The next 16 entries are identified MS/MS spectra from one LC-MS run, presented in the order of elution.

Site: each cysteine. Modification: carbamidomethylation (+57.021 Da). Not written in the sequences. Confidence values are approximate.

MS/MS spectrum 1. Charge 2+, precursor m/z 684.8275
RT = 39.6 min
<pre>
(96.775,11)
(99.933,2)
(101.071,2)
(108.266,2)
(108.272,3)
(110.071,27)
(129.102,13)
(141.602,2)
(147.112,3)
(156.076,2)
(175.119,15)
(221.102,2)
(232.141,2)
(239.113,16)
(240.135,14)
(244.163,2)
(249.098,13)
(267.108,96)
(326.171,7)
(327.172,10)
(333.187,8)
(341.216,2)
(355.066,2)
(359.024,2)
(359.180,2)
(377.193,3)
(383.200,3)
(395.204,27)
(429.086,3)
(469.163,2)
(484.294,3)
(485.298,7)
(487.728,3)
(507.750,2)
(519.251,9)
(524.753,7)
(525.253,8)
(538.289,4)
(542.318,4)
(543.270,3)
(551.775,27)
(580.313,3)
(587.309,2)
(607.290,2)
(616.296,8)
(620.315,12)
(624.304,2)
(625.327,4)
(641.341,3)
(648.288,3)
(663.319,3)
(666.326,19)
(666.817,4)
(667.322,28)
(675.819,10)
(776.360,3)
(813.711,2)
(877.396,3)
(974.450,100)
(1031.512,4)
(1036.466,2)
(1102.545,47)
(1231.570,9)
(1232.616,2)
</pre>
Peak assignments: 974.450 (y9), 267.108 (b2), 1102.545 (y10), 395.204 (b3), 551.775 (y10(2+)), 110.071 (immonium H), 239.113 (a2), 175.119 (y1), 249.098 (b2-18), 675.819 (parent-18(2+)), 519.251 (y5), 616.296 (y11(2+)), 333.187 (y3), 877.396 (y8), 648.288 (y6), 377.193 (b3-18), 487.728 (y9(2+)), 607.290 (y11-18(2+)), 232.141 (y2), 101.071 (immonium Q), 1036.466 (b9)
Suggested sequence: HEKPTQEGETGR [0.99]
Formula: C55H89N19O22
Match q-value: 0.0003
Residues the ladder does not order: T5-Q6, G8-E9

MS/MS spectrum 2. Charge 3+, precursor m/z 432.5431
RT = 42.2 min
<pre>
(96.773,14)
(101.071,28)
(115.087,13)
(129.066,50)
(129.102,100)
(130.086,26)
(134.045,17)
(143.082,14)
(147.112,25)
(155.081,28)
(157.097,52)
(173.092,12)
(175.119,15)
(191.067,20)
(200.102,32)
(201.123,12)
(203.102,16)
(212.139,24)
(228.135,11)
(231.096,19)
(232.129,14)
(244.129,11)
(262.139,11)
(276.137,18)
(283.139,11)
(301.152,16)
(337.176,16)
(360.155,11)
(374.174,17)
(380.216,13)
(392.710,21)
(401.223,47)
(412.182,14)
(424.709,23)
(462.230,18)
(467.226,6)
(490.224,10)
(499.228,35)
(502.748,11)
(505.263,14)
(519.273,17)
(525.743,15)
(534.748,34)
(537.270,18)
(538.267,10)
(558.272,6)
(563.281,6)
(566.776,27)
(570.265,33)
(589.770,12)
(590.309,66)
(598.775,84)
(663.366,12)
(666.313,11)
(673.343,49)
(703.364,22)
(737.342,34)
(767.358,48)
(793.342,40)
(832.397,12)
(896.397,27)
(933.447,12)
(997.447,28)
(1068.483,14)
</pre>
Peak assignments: 129.102 (a2), 598.775 (y11(2+)), 157.097 (b2), 129.066 (int(GA)), 767.358 (y6), 499.228 (y8(2+)), 534.748 (y9(2+)), 570.265 (y10(2+)), 200.102 (int(GAA)), 155.081 (int(AT-18)), 997.447 (y8), 101.071 (int(GA-28)), 896.397 (y7), 566.776 (y11-64(2+)), 130.086 (y1-17), 147.112 (y1), 703.364 (y6-64), 231.096 (int(TE)), 537.270 (y4), 276.137 (int(M(+15.99)K)), 203.102 (int(TE-28)), 301.152 (int(GAAT)), 525.743 (y9-18(2+)), 143.082 (int(AA)), 1068.483 (y9), 115.087 (int(AA-28)), 173.092 (int(AT)), 832.397 (y7-64), 589.770 (y11-18(2+)), 933.447 (y8-64), 262.139 (y2), 502.748 (y9-64(2+)), 228.135 (b3), 244.129 (y2-18), 666.313 (y5), 538.267 (y10-64(2+)), 490.224 (y8-18(2+)), 467.226 (y8-64(2+))
Suggested sequence: VGAATETEM(+15.99)KDK [0.99]
Formula: C52H90N14O22S
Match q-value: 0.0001
Residues the ladder does not order: M9-K10

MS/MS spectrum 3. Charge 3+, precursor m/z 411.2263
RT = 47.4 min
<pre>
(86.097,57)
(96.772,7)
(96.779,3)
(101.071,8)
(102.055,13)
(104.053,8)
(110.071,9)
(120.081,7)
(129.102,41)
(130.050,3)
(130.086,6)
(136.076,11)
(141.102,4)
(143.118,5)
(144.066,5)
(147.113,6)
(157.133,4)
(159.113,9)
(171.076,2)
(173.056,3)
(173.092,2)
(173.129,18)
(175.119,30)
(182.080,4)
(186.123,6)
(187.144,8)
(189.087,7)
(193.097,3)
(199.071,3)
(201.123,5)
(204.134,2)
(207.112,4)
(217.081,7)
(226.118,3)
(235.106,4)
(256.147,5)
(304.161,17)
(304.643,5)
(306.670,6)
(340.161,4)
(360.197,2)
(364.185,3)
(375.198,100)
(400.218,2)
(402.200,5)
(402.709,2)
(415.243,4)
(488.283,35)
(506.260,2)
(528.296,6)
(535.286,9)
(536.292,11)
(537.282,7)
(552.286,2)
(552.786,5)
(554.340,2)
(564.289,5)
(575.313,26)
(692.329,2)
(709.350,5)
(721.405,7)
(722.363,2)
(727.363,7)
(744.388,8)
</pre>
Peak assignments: 375.198 (y3), 86.097 (immonium L/I), 129.102 (b2(2+)), 488.283 (y4), 175.119 (y1), 575.313 (y5), 173.129 (int(SL-28)), 304.161 (y2), 102.055 (immonium E), 744.388 (b7), 189.087 (int(ES-28)), 217.081 (int(ES)), 727.363 (b7-17), 201.123 (int(SL)), 256.147 (b5-17(2+)), 199.071 (int(ES-18)), 173.056 (int(GD)), 364.185 (b7-17(2+)), 552.286 (y10(2+)), 400.218 (int(KVGD))
Suggested sequence: KKVGDESLAER [0.99]
Formula: C51H90N16O19
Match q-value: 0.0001
Residues the ladder does not order: V3-E6

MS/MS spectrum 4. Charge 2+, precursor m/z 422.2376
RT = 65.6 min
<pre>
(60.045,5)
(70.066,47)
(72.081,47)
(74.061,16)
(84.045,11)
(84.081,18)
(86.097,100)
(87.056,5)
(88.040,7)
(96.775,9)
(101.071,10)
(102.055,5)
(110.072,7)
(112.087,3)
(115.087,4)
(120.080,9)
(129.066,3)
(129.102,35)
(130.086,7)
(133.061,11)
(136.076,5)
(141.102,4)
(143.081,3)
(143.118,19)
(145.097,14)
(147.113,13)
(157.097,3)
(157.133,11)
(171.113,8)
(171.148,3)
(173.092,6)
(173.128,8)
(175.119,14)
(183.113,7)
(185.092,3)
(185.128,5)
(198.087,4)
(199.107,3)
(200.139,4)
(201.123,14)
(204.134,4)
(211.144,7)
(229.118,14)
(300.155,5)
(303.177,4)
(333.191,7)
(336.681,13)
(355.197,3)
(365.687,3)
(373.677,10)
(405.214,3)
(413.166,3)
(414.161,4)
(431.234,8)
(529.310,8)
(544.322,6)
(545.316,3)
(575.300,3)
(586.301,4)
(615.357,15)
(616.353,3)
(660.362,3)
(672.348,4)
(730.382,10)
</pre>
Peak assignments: 86.097 (immonium L/I), 615.357 (y5), 175.119 (y1), 229.118 (b2), 201.123 (a2), 84.045 (immonium Q-17), 730.382 (y6), 101.071 (immonium Q), 431.234 (y3), 88.040 (immonium D), 544.322 (y4), 300.155 (b3), 303.177 (y2), 112.087 (immonium R-17)
Suggested sequence: LDALQQR [0.99]
Formula: C35H62N12O12
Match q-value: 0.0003
Residues the ladder does not order: none

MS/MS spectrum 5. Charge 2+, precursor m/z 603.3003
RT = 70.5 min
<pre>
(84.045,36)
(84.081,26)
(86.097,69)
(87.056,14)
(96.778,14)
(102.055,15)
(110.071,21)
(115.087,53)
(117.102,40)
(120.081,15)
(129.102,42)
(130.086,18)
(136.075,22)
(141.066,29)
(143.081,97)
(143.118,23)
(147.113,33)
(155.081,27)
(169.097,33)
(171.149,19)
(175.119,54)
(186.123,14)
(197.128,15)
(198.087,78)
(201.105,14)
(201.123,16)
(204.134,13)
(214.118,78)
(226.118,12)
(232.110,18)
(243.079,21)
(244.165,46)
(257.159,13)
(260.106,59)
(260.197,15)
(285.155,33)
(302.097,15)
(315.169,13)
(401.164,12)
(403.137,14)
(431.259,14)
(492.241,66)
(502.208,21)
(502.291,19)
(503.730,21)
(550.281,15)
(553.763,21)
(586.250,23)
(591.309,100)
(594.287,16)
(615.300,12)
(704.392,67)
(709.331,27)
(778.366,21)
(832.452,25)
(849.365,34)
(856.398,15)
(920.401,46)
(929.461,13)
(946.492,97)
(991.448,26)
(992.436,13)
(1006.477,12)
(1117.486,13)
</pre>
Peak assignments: 591.309 (y5), 946.492 (y8), 86.097 (immonium L/I), 704.392 (y6), 492.241 (y4), 260.106 (b2), 175.119 (y1), 84.045 (immonium E-18), 832.452 (y7), 502.208 (b4), 553.763 (y9(2+)), 232.110 (a2), 102.055 (immonium E), 403.137 (int(CNQ)), 87.056 (immonium N), 929.461 (y8-17)
Suggested sequence: VCNQIVSTER [0.99]
Formula: C48H84N16O18S
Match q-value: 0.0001
Residues the ladder does not order: S7-E9
Likely interfering peptide: AAAAADDM(+15.99)DLPK (2+), giving 143.081 (b2), 147.113 (y1), 214.118 (b3), 244.165 (y2), 285.155 (b4), 586.250 (b7), 849.365 (y7), 920.401 (y8)

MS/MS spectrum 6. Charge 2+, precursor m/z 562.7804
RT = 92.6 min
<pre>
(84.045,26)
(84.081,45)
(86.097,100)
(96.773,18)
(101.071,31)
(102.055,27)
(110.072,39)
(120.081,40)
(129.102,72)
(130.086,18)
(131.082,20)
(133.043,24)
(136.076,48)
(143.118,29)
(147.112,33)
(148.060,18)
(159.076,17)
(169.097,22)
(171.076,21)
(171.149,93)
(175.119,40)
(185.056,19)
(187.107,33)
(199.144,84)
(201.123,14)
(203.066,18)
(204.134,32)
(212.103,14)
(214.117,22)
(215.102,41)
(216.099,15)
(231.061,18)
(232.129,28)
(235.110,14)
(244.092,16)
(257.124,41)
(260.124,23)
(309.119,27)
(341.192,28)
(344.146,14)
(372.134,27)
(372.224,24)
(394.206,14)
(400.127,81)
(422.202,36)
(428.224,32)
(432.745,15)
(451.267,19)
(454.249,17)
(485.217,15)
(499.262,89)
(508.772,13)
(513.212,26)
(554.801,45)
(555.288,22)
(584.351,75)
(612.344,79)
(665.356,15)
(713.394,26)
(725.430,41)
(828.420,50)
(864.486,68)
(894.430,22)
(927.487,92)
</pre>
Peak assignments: 86.097 (immonium L/I), 499.262 (y5), 400.127 (b4), 612.344 (y6), 129.102 (y1-18), 84.081 (immonium K-17), 725.430 (y7), 110.072 (immonium H), 187.107 (y2-17), 147.112 (y1), 428.224 (y4), 204.134 (y2), 101.071 (immonium Q), 341.192 (y3), 372.134 (a4), 513.212 (b5), 84.045 (a1), 133.043 (immonium C(cam)), 130.086 (y1-17), 485.217 (a5), 212.103 (a3)
Suggested sequence: (-17.03)-QAGCLIASHGK [0.99]
Formula: C47H77N15O15S
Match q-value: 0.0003
Residues the ladder does not order: Q1-C4
Likely interfering peptide: VVVDEPAAVAR (2+), giving 175.119 (y1), 199.144 (b2), 584.351 (y6), 713.394 (y7), 828.420 (y8), 927.487 (y9)

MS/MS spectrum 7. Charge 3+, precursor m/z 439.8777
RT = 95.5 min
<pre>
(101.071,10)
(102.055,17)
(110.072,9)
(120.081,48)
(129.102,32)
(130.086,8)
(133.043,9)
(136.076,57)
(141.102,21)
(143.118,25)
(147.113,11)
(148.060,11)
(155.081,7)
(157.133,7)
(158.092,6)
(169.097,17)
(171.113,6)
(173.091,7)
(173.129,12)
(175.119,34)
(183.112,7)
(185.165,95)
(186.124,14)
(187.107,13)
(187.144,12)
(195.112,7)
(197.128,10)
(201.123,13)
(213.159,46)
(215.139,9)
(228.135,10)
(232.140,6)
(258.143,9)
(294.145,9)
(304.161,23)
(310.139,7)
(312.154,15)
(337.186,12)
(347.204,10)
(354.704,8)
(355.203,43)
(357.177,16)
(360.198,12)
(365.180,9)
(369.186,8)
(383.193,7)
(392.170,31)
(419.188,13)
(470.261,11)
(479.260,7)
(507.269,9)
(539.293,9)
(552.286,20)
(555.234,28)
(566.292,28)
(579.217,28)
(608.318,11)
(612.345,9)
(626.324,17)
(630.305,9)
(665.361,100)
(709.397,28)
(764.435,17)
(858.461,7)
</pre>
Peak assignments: 175.119 (y1), 579.217 (y4), 304.161 (y2), 102.055 (immonium E), 626.324 (b6), 419.188 (y3), 608.318 (b6-18), 133.043 (immonium C(cam)), 539.293 (b5), 369.186 (b3), 158.092 (y1-17)
Suggested sequence: RPDLGSLCDER [0.90]
Formula: C52H88N18O20S
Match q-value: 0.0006
Residues the ladder does not order: R1-D3, L4-G5

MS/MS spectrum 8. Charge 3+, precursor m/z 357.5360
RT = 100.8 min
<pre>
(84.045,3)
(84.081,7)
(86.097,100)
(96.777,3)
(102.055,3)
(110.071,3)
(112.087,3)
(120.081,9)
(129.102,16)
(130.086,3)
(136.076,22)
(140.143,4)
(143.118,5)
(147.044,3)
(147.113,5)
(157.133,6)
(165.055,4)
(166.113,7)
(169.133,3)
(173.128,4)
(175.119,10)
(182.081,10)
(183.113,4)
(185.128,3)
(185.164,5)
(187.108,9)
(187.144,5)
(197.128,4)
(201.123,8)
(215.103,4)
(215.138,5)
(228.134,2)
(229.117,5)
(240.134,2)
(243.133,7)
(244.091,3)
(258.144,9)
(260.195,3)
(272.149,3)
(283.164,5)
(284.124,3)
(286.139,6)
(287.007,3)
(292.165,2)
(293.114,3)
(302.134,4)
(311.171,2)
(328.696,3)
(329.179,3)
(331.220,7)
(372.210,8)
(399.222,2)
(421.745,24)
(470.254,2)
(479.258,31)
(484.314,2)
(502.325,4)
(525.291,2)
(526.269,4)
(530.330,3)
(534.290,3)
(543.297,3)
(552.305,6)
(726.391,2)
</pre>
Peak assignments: 86.097 (immonium L/I), 479.258 (y8(2+)), 421.745 (y7(2+)), 175.119 (y1), 187.108 (int(VS)), 201.123 (a2), 372.210 (y6(2+)), 331.220 (y2), 166.113 (y2(2+)), 229.117 (b2), 526.269 (y4-17), 215.103 (int(DV)), 302.134 (int(DVS)), 112.087 (immonium R-17), 543.297 (y4), 284.124 (int(DVS-18)), 328.696 (y5(2+)), 272.149 (y4(2+)), 525.291 (y4-18), 726.391 (y6-17), 470.254 (y8-18(2+))
Suggested sequence: IDVSLPDRR [0.99]
Formula: C45H79N15O15
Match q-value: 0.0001
Residues the ladder does not order: P6-D7

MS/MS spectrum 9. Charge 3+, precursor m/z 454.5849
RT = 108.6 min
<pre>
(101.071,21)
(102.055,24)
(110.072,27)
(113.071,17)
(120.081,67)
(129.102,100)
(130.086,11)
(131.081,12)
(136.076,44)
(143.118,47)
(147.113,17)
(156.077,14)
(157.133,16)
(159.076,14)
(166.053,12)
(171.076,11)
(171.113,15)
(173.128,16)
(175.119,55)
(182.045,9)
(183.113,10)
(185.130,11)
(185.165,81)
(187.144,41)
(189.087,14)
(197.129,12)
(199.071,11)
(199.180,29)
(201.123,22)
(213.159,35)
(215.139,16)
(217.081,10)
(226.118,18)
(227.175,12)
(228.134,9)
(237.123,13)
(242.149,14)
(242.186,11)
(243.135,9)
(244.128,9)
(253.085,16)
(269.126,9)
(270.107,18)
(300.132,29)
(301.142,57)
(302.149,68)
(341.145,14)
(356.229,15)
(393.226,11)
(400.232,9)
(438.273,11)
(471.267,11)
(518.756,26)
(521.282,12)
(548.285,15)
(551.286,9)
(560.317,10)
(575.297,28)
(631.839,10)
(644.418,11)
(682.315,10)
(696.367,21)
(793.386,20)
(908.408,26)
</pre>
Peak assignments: 185.165 (a2), 120.081 (immonium F), 175.119 (y1), 213.159 (b2), 575.297 (y9(2+)), 518.756 (y8(2+)), 908.408 (y7), 102.055 (immonium E), 101.071 (immonium Q), 521.282 (y4), 393.226 (y3), 631.839 (y10(2+))
Suggested sequence: VLLKEEEQFAR [0.99]
Formula: C61H100N16O19
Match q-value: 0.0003
Residues the ladder does not order: F9-A10

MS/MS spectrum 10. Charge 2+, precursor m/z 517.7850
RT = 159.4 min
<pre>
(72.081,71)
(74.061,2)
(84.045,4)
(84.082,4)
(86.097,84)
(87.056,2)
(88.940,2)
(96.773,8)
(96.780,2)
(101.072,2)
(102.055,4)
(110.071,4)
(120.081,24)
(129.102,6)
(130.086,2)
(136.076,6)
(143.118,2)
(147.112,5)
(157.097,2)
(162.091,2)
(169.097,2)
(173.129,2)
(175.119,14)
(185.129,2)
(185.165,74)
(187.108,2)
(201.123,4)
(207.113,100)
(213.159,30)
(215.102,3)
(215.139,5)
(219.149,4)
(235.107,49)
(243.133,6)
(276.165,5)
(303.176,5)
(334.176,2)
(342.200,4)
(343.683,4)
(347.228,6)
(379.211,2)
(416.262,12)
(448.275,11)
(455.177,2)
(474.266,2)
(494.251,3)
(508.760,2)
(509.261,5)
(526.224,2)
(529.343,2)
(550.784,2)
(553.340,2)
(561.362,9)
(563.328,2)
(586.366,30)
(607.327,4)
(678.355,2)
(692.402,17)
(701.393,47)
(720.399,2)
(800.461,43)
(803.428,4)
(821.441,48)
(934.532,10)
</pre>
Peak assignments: 207.113 (a2), 86.097 (immonium L/I), 72.081 (immonium V), 235.107 (b2), 701.393 (y6), 800.461 (y7), 586.366 (y5), 120.081 (immonium F), 175.119 (y1), 416.262 (y3), 303.176 (y2), 84.045 (immonium Q-17), 215.102 (int(VD)), 529.343 (y4), 101.072 (immonium Q), 474.266 (y8(2+)), 187.108 (int(VD-28)), 334.176 (b3)
Suggested sequence: SFVDGLLQR [0.99]
Formula: C46H75N13O14
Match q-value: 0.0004
Residues the ladder does not order: none
Likely interfering peptide: VLEMLTSLK (2+), giving 147.112 (y1), 213.159 (b2), 342.200 (b3), 347.228 (y3), 448.275 (y4), 561.362 (y5), 692.402 (y6), 821.441 (y7), 934.532 (y8)

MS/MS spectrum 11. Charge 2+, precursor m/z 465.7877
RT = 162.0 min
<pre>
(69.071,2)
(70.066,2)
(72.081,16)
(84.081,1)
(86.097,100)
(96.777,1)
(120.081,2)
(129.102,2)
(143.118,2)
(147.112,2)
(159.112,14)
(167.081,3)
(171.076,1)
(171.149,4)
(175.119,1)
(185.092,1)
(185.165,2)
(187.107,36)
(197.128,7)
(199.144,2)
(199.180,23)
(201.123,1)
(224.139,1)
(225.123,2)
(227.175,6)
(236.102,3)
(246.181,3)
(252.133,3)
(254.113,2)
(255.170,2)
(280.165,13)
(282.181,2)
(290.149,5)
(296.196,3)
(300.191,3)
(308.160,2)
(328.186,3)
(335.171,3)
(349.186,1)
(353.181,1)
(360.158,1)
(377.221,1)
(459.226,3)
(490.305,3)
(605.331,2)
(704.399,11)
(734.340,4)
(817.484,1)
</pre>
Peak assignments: 86.097 (immonium L/I), 199.180 (a2), 72.081 (immonium V), 704.399 (y6), 227.175 (b2), 328.186 (int(IVD)), 246.181 (y2), 490.305 (y4), 459.226 (int(VDLM)), 605.331 (y5), 147.112 (y1), 129.102 (y1-18), 817.484 (y7), 377.221 (y3), 360.158 (int(DLM)), 84.081 (immonium K-17)
Suggested sequence: LIVDLMVK [0.99]
Formula: C43H79N9O11S
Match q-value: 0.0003
Residues the ladder does not order: none

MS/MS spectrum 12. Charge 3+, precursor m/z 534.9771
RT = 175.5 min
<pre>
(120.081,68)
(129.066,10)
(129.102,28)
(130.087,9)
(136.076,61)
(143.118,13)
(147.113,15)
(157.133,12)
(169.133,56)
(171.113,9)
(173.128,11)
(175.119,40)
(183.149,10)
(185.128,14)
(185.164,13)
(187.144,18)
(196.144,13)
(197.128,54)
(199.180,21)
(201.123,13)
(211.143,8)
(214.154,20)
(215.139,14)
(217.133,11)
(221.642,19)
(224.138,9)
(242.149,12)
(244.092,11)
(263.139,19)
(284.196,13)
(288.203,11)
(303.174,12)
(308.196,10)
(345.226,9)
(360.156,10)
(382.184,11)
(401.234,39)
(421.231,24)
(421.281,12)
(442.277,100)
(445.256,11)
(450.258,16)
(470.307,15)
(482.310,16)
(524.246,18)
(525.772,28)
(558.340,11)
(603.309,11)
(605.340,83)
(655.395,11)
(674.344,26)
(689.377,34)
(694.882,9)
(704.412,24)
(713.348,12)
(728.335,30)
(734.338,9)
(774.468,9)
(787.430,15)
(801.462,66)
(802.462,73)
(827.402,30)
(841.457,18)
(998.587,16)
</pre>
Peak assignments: 442.277 (y4), 605.340 (y5), 802.462 (b7), 120.081 (immonium F), 801.462 (y7), 136.076 (immonium Y), 169.133 (int(PV-28)), 197.128 (int(PV)), 175.119 (y1), 401.234 (y7(2+)), 689.377 (b6), 704.412 (y6), 221.642 (y4(2+)), 263.139 (int(VY)), 998.587 (b9), 450.258 (b8(2+)), 143.118 (int(VA-28)), 303.174 (y5(2+)), 421.281 (int(PPLL)), 217.133 (a2), 655.395 (int(PHPPLL)), 445.256 (int(HPPL)), 382.184 (b3), 183.149 (int(PL-28)), 308.196 (int(PPL)), 345.226 (y3), 171.113 (int(VA)), 774.468 (a7), 211.143 (int(PL))
Suggested sequence: FPHPPLLPVYPVAR [0.99]
Formula: C80H119N19O16
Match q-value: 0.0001
Residues the ladder does not order: F1-H3, P4-L6, V12-A13

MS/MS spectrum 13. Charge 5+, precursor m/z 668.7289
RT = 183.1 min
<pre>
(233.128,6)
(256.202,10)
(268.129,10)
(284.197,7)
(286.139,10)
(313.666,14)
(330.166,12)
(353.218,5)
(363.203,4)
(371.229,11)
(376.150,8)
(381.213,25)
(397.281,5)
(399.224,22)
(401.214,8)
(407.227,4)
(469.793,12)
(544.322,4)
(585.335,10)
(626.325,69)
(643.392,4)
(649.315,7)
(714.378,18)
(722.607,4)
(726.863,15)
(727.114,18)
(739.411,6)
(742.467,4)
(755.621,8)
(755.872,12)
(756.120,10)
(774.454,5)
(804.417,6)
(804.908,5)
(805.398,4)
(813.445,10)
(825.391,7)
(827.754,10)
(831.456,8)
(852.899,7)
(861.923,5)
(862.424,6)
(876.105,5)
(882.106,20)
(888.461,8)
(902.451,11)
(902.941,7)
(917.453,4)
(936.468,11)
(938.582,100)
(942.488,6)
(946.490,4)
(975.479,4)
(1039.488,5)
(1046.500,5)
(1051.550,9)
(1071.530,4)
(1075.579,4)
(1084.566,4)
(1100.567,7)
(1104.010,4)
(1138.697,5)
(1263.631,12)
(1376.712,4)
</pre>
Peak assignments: 714.378 (y6), 585.335 (y5), 813.445 (y7), 649.315 (y11(2+)), 942.488 (y8), 1071.530 (y9), 946.490 (y16(2+)), 407.227 (y7(2+)), 1084.566 (y18(2+))
Suggested sequence: (+42.01)-TLDPYYETM(+15.99)YILRPDIPEEEVESHLTK [0.90]
Formula: C150H227N33O51S
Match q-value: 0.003
Residues the ladder does not order: T1-M9, Y10-I11, L12-I16, P17-E18, S23-K27
Likely interfering peptide: TPSIPVVVAGALGR (2+), giving 286.139 (b3), 399.224 (b4), 544.322 (y6), 643.392 (y7), 938.582 (y10), 1138.697 (y12)

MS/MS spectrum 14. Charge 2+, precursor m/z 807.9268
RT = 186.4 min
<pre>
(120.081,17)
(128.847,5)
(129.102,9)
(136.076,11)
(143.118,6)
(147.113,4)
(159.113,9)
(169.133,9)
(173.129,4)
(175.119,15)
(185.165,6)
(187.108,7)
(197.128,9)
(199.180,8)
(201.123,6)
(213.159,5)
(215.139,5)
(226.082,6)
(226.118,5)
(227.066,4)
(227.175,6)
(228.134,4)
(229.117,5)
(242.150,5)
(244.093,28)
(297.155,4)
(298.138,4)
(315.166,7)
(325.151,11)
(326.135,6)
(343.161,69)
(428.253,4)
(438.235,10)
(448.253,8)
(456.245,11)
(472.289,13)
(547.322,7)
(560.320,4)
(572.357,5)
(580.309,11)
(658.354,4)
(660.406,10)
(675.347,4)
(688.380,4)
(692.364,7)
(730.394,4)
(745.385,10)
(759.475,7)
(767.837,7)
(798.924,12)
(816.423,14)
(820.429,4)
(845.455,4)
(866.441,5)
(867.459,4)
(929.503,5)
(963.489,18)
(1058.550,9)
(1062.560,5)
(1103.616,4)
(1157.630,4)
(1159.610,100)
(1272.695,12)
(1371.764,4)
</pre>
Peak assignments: 1159.610 (y11), 343.161 (b3), 244.093 (b2), 963.489 (y9), 120.081 (immonium F), 175.119 (y1), 816.423 (y8), 472.289 (y4), 798.924 (parent-18(2+)), 1272.695 (y12), 456.245 (b4), 325.151 (b3-18), 580.309 (y11(2+)), 438.235 (b4-18), 745.385 (y7), 169.133 (int(PV-28)), 197.128 (int(PV)), 315.166 (a3), 226.082 (b2-18), 185.165 (int(VL-28)), 326.135 (b3-17), 1062.560 (y10), 213.159 (int(VL)), 658.354 (y6), 1371.764 (y13), 227.066 (b2-17), 428.253 (a4)
Suggested sequence: QDVLPVFASADSPLR [0.99]
Formula: C72H115N19O23
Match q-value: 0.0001
Residues the ladder does not order: Q1-D2, A10-D11, S12-L14

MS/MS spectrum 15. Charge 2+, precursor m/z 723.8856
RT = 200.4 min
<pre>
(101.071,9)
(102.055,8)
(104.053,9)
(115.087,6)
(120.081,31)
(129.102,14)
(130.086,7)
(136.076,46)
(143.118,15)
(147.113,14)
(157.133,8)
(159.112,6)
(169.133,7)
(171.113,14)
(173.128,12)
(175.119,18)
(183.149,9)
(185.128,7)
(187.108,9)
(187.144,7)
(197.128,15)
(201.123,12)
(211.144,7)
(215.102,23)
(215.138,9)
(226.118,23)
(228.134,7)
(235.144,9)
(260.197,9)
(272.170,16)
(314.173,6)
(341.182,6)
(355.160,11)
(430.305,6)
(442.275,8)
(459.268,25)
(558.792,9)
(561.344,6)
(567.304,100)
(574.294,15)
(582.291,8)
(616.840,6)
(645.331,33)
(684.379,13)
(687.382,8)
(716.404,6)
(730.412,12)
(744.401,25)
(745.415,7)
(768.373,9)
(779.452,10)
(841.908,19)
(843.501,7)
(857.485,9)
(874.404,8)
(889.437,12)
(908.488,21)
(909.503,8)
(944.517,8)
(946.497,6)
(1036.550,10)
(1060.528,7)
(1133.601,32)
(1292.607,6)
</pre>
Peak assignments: 567.304 (y10(2+)), 1133.601 (y10), 120.081 (immonium F), 215.102 (b2), 908.488 (y8), 147.113 (y1), 129.102 (y1-18), 355.160 (int(PQE)), 1036.550 (y9), 779.452 (y7), 558.792 (y10-17(2+)), 104.053 (immonium M), 187.108 (a2), 101.071 (immonium Q), 260.197 (y2), 102.055 (immonium E), 130.086 (y1-17), 430.305 (y4), 314.173 (b3), 616.840 (y11(2+)), 561.344 (y5)
Suggested sequence: VDVPQEAFMAVLK [0.99]
Formula: C66H107N15O19S
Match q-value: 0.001
Residues the ladder does not order: V1-D2, A7-F8, A10-V11

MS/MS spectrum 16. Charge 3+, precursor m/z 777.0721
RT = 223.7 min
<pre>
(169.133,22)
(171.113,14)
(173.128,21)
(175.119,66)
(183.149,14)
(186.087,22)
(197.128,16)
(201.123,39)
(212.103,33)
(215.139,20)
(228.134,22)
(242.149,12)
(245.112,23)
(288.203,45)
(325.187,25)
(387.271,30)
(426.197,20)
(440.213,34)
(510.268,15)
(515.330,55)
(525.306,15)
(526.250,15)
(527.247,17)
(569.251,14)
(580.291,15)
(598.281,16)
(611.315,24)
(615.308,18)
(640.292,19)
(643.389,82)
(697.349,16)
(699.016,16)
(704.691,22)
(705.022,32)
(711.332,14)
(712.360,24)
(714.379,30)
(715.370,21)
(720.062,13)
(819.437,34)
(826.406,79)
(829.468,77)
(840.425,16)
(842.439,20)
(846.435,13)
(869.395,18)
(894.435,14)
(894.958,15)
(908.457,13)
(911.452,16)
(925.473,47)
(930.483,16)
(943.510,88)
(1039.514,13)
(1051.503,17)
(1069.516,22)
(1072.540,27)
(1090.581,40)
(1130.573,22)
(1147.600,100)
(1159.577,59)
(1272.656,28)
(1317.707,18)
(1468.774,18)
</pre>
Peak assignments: 1147.600 (y9), 943.510 (y7), 643.389 (y5), 829.468 (y6), 175.119 (y1), 515.330 (y4), 288.203 (y2), 1090.581 (y8), 201.123 (b2), 440.213 (int(PNLD)), 212.103 (int(PN)), 387.271 (y3), 325.187 (int(PNL)), 228.134 (int(NL)), 1130.573 (y9-17), 1069.516 (b11), 173.128 (a2), 640.292 (int(PNLDEA)), 1317.707 (y11), 1051.503 (b11-18), 911.452 (b9), 525.306 (b5), 171.113 (int(GL))
Suggested sequence: ISPNLDEAATGLGFNWQQVLR [0.99]
Formula: C104H161N29O32
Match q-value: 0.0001
Residues the ladder does not order: I1-S2, P3-L5, D6-A9

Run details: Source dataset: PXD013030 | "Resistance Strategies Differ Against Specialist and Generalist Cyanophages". Recorded for this sample: organism: Synechococcus; treatment: cyanophage infection. Protease: trypsin. MS/MS on Q Exactive, fragmentation by HCD.